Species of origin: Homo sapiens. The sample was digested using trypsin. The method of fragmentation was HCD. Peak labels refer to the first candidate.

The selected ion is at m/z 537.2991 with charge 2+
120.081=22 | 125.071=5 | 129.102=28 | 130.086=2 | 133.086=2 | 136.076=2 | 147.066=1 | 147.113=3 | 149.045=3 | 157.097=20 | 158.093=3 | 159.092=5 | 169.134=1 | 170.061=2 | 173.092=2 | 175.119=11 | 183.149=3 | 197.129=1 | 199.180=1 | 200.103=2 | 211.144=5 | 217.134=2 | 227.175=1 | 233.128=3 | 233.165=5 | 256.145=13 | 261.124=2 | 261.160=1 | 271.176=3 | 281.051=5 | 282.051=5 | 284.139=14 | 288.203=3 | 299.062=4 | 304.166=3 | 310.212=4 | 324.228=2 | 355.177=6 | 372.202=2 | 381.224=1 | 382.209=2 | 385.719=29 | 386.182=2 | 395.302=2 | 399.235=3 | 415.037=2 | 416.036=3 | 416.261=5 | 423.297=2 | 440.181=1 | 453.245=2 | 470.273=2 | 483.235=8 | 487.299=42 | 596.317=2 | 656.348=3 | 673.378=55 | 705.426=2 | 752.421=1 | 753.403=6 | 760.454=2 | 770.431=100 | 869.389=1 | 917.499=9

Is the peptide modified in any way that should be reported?
Yes. What should be reported: carbamylation on the N-terminus.

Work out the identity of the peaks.
y1 +R (175.119); y2 +I (288.203); y3 +Q (416.261); y4 +A (487.299); y5 +W (673.378); y6 +P (770.431); y6^2 (385.719); y7 +F (917.499); b1 +(carb)-L (157.097); b2 +F (304.166); y1-NH3 (158.093); y2-NH3 (271.176); y3-NH3 (399.235); y4-NH3 (470.273); y5-NH3 (656.348); y6-NH3 (753.403); a1 (129.102); int AQ (200.103); int PW-CO (256.145); int PW (284.139); int PWA (355.177); int WAQ (386.182); int PWAQ (483.235); int PWAQI (596.317); imm. F (120.081); imm. W (159.092)

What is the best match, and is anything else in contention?
1. (carb)-LFPWAQIR, probability 99%

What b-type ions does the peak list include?
b1 and b2.

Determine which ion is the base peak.
The identity of the m/z 770.431 peak is y6: the last 6 residues (PWAQIR), charge 1+.